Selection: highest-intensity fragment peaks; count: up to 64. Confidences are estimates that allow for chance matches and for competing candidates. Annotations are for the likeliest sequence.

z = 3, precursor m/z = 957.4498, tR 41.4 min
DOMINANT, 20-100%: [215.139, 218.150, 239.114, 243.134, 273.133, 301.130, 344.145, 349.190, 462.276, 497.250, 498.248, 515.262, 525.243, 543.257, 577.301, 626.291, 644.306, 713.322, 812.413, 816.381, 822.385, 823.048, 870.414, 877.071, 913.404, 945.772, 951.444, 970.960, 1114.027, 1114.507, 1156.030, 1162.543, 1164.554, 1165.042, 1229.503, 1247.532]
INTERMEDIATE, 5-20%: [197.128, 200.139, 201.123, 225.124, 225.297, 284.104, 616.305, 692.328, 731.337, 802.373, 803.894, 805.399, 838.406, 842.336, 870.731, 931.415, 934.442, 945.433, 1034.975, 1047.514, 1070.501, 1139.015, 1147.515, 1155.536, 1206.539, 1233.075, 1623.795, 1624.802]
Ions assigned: y2 +AK 218.150; y3 +M 349.190; y4 +L 462.276; y5 +D 577.301; y6 +D 692.328; y8 +EI 934.442; y14 1623.795; y14++ 812.413; y18++ 1034.975; y19++ +A 1070.501; y20++ +S 1114.027; y21++ +T 1164.554; y22++ +H 1233.075; y22+++ 822.385; b2 +EL 243.134; b4 +YH 543.257; b5 +T 644.306; b6 +S 731.337; b7 +A 802.373; b8 +E 931.415; b11 +SNN(deam) 1247.532; b20++ 1147.515; y2-H2O 200.139; y2-NH3 201.123; y14-NH3++ 803.894; y21-H2O++ 1155.536; y21-NH3++ 1156.030; b2-H2O 225.124; b4-H2O 525.243; b5-H2O 626.291; b6-H2O 713.322; b8-H2O 913.404; b11-H2O 1229.503; b20-NH3++ 1139.015; a2 215.139; a4 515.262; a5 616.305; parent-H2O+++ 951.444; int. HT 239.114; int. YH-CO 273.133; int. YH 301.130; int. IDD 344.145; y14 isotope 1624.802
What it could be:
- ELYHTSAESNN(deam)GRFSNKEIDDLMAK	secure, 98%
Modified residues: deamidation on N11
Chemical formula: C121H188N34O45S
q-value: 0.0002
Measured neutral mass: 2869.328 Da

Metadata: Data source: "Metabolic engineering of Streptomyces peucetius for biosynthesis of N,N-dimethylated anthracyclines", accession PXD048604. In terms of species, the sample is from Streptomyces peucetius subsp. caesius. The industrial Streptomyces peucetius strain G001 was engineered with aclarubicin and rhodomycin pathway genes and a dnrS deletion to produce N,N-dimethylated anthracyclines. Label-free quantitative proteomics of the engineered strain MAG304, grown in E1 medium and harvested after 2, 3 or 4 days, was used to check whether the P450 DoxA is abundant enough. Cleaved with trypsin. Instrument and fragmentation method: Q Exactive HF, HCD.